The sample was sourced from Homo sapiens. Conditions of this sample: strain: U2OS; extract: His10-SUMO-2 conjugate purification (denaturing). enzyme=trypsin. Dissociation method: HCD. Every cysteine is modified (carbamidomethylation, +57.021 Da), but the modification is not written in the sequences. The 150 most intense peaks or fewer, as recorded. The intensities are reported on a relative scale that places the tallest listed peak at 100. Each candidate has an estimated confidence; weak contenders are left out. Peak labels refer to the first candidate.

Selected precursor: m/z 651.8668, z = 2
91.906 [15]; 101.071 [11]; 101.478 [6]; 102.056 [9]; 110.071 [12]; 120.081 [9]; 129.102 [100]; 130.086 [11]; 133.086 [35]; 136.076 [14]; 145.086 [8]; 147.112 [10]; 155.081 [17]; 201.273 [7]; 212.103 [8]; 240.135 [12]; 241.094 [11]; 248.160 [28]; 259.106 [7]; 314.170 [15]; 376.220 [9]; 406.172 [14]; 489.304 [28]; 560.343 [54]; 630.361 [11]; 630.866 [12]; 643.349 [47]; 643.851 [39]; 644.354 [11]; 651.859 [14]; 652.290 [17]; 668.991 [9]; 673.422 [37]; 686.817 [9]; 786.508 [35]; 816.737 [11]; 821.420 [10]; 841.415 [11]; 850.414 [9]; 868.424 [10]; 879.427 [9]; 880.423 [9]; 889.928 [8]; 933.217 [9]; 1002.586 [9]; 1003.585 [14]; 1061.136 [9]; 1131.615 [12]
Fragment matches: 101.071 imm Q, 102.056 imm E, 129.102 y1-18, 130.086 y1-17, 147.112 y1, 248.160 y2, 376.220 y3, 489.304 y4, 560.343 y5, 643.349 parent-17(2+), 643.851 parent-17(2+) isotope, 644.354 parent-17(2+) 2nd isotope, 673.422 y6, 786.508 y7, 1002.586 y9, 1131.615 y10
Candidate: [+43.0058]-KESELLALQTK
Estimated confidence: firm
Alternative assignments: nothing close
Calculated monoisotopic mass: 1301.7191 Da
Protein match: ERC protein 2 (ERC2, O15083)
Residues: 446-456
Species: Homo sapiens
Neutral mass: 1301.719 Da
Stretches of unproven order: S3-E4